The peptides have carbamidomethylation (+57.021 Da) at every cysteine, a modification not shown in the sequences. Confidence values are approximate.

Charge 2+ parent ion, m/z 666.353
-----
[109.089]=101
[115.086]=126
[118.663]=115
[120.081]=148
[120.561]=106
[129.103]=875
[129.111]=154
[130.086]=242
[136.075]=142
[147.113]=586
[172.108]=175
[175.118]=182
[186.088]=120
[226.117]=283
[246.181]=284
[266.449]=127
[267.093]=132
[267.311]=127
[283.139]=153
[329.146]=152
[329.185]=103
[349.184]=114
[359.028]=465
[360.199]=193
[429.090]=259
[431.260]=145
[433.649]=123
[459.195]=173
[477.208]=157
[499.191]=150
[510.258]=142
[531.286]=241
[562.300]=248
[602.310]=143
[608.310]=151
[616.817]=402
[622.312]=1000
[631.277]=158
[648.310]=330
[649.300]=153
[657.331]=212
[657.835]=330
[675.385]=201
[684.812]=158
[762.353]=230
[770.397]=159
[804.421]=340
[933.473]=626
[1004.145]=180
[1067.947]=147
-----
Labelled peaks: a2 (129.10) | y1-17 (130.09) | y1 (147.11) | GQ internal (186.09) | y2 (246.18) | y4 (431.26) | y9(2+) (531.29) | y5 (562.30) | y11-17(2+) (608.31) | y11(2+) (616.82) | parent-17(2+) (657.84) | y6 (675.39) | b7 (770.40) | y7 (804.42) | y8 (933.47)
Ranked matches:
* VGNKEEIMGQVK (prob. 99%)
Calculated mass: 1330.6915 Da
Share of listed intensity explained: 42%
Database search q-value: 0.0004

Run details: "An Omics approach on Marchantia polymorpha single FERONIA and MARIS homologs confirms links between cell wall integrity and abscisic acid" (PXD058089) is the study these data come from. The sample was prepared from Marchantia polymorpha. Experimental condition: run type: fraction series; material: thallus with rhizoids; pooled conditions: Tak-1, Tak-2, Mpfer-1, Mpmri-1; extract: strong cation exchange fractionation; fraction: SCX fraction 7. Digested with trypsin. The instrument in this experiment was Q Exactive Plus; ions were fragmented by HCD.